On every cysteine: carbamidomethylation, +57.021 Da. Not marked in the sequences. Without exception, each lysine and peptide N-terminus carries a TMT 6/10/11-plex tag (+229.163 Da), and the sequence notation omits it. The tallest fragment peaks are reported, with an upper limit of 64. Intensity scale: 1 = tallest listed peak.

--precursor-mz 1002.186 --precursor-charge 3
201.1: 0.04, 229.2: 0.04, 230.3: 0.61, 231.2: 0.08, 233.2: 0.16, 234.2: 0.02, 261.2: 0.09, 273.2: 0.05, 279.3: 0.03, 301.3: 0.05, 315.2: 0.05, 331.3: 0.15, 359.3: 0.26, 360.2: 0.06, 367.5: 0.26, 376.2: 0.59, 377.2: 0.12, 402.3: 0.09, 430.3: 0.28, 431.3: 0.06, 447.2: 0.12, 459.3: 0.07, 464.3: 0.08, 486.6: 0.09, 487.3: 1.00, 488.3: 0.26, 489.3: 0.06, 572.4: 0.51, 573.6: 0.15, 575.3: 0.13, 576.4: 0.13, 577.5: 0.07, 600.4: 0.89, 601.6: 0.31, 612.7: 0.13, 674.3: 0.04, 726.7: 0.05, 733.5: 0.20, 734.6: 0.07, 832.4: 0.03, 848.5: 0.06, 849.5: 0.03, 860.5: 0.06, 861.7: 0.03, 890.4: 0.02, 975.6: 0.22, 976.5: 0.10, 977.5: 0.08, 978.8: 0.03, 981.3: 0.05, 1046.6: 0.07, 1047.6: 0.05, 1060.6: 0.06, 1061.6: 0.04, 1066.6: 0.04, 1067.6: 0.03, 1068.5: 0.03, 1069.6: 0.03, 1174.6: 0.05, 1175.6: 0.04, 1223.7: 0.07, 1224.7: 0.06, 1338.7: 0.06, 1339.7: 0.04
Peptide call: EAGIPYDAQVTDIDYM(ox)EDKK
Confidence: confident, 99%
Competing matches: none in contention
Modifications: oxidation on M16; Molecular formula: C124[13C]12H213N26[15N]3O44S; Calculated monoisotopic mass: 3003.5356 Da; Backbone bonds with an ion: 11 of 19; Protein: Sucrase-isomaltase, intestinal (Sis, F8VQM5); Organism: Mus musculus; Neutral mass: 3003.536 Da
Matched peaks: {"331.3": "a1+", "359.3": "b1+", "360.2": "b1+ 13C", "367.5": "y2++", "376.2": "y1+", "377.2": "y1+ 13C", "402.3": "a2+", "430.3": "b2+", "431.3": "b2+ 13C", "459.3": "a3+", "487.3": "b3+", "488.3": "b3+ 13C", "600.4": "b4+", "733.5": "y2+", "734.6": "y2+ 13C", "848.5": "y3+", "849.5": "y3+ 13C", "860.5": "b6+", "975.6": "b7+", "976.5": "b7+ 13C", "1046.6": "b8+", "1047.6": "b8+ 13C", "1174.6": "b9+", "1175.6": "b9+ 13C"}

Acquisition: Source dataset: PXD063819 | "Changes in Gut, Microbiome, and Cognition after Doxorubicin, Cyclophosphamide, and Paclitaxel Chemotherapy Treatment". The sample was sourced from Mus musculus. Mice were treated with chemotherapy (doxorubicin, cyclophosphamide and paclitaxel) to relate intestinal inflammation, gut microbiome changes and cognitive changes. Proteins were quantified in one TMT multiplex combining treated and control samples, split into basic-pH super-fractions. Digestion enzyme: trypsin. Acquired on Orbitrap Eclipse. Fragment m/z values are accurate only to about 0.5.